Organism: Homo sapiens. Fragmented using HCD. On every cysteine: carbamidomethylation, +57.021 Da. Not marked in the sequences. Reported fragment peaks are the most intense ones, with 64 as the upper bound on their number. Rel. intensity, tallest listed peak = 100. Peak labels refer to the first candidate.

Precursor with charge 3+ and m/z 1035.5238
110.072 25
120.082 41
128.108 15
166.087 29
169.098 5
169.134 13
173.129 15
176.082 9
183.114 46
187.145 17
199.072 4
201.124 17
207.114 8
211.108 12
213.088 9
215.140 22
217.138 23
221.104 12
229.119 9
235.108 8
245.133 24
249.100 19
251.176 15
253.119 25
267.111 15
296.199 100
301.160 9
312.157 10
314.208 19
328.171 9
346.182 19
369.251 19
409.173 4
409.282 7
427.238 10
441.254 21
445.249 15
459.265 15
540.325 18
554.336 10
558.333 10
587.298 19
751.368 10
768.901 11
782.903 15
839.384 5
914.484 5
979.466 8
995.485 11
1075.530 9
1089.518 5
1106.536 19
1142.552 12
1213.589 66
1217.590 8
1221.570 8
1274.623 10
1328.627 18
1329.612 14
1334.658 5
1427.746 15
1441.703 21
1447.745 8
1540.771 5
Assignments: {"166.087": "y1 +F", "253.119": "y2 +S", "839.384": "y8", "995.485": "y9 +R", "1142.552": "y10 +F", "1213.589": "y11 +A", "1328.627": "y12 +D", "1441.703": "y13 +I", "1540.771": "y14 +V", "1217.590": "y21++", "201.124": "b2 +VT", "314.208": "b3 +L", "445.249": "b4 +M", "558.333": "b5 +L", "1427.746": "b12", "782.903": "b13++ +H", "235.108": "y2-H2O", "409.173": "y4-H2O", "183.114": "b2-H2O", "296.199": "b3-H2O", "427.238": "b4-H2O", "540.325": "b5-H2O", "173.129": "a2", "187.145": "int(TL-CO)", "213.088": "int(PD)", "215.140": "int(TL)", "217.138": "int(LM-CO)", "229.119": "int(LD)", "245.133": "int(LM)", "249.100": "int(EH-H2O)", "267.111": "int(EH)", "312.157": "int(PDV)", "328.171": "int(TLM-H2O)", "346.182": "int(TLM)", "459.265": "int(TLML)", "110.072": "immonium H", "120.082": "immonium F"}
Putative IDs: {"VTLMLLDQNNREHVIDAFRPDVTSSSF": "very high"}
Modified residues: none; Monoisotopic mass: 3103.5397 Da; Bonds covered: 15 of 26; Protein match: TNF receptor-associated factor 2 (TRAF2, Q12933); Location: 430-456; Species: Homo sapiens